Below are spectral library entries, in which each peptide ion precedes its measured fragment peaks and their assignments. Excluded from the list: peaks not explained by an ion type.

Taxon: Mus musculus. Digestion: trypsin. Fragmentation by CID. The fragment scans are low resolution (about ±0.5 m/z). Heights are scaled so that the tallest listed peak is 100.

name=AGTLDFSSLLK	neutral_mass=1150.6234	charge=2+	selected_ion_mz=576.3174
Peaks
440.29,2% [b5-H2O]
458.28,4% [b5]
503.44,11% [y9-H2O 2+]
512.35,5% [y9 2+]
547.37,2% [y5]
567.52,100% [precursor-H2O 2+]
587.32,1% [b6-H2O]
605.39,1% [b6]
694.48,5% [y6]
695.51,2% [y6 isotope]
809.51,13% [y7]
810.55,5% [y7 isotope]
922.61,4% [y8]
923.51,2% [y8 isotope]
1005.51,2% [b10]
1006.51,1% [b10 isotope]
Posterior probability: 99%